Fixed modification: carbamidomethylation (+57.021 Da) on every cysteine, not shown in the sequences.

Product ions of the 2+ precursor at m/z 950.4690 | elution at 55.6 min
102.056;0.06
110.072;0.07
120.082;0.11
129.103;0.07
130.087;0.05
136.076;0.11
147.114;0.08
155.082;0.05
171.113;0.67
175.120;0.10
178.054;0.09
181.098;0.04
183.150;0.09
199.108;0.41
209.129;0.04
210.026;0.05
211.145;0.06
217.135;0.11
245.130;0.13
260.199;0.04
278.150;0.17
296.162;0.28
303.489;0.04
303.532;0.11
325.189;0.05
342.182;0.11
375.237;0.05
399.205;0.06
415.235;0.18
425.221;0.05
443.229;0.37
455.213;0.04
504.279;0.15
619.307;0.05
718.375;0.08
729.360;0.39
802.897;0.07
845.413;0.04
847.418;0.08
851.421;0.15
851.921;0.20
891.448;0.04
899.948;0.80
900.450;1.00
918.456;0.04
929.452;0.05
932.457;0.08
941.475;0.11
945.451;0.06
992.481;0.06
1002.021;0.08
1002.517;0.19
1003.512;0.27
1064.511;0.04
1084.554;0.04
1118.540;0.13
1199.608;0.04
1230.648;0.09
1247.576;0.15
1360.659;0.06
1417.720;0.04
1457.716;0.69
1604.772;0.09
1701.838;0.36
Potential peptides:
* TPPFPIEDGVEVDESLR: 0.99
Mods: none | Chemical formula: C84H130N20O30 | Calculated monoisotopic mass: 1898.9262 Da | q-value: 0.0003
Ions assigned: imm. E (102.056), imm. F (120.082), a2 (171.113), y1 (175.120), b2-H2O (181.098), internal-PI-CO (183.150), b2 (199.108), internal-PI (211.145), internal-PF-CO (217.135), internal-PF (245.130), b3-H2O (278.150), b3 (296.162), internal-PPF (342.182), y3 (375.237), a4 (415.235), b4-H2O (425.221), b4 (443.229), internal-PIED (455.213), y4 (504.279), y5 (619.307), y6 (718.375), y13++ (729.360), y14++ (802.897), y7 (847.418), y15++ (851.421), y15++ 13C (851.921), y16++ (899.948), y16++ 13C (900.450), y8-NH3 (929.452), precursor-H2O++ (941.475), y9 (1003.512), y10 (1118.540), y11 (1247.576), y12 (1360.659), y13 (1457.716), y14 (1604.772), y15 (1701.838)

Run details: The sample material stems from Cohnella sp. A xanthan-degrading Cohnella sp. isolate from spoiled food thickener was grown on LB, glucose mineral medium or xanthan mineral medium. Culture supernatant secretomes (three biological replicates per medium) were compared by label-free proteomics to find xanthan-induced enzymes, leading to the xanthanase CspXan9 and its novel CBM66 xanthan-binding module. Sample details: strain: 56 VKM B-36720; genome: JAZDQE000000000; material: culture supernatant (secretome); extract: in-gel tryptic digest. The sample was digested using trypsin. Instrument: Q Exactive HF (fragmentation by HCD).